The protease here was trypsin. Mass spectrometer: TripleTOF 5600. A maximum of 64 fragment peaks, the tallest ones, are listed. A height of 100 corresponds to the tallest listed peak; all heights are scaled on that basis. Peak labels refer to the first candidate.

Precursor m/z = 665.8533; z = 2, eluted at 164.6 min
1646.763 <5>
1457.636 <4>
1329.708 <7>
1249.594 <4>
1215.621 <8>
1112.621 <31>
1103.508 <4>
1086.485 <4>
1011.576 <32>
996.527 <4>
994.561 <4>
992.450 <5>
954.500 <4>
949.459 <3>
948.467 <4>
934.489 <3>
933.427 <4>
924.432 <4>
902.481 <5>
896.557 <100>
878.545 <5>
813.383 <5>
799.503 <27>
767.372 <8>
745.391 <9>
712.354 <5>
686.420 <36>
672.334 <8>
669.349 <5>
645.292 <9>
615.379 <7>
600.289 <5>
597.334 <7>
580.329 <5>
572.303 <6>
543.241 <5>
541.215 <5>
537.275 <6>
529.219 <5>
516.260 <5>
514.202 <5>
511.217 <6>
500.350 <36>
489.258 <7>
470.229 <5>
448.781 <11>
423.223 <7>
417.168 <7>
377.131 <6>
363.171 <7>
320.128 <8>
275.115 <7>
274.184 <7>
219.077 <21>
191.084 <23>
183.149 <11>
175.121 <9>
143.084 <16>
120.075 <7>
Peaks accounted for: y1 = 175.121 | y2 = 274.184 | y4 = 500.350 | y5 = 615.379 | y6 = 686.420 | y7 = 799.503 | y8 = 896.557 | y8++ = 448.781 | y9 = 1011.576 | y10 = 1112.621 | b2 = 219.077 | b3 = 320.128 | b6 = 645.292 | y8-H2O = 878.545 | y9-NH3 = 994.561 | b5-H2O = 514.202 | a2 = 191.084
Top candidate: SMTDPIADLLVR (very strong, 99%)
Molecular formula: C57H99N15O19S
Calculated monoisotopic mass: 1329.6962 Da
Precursor error: -3.1 ppm
Observed mass: 1329.692 Da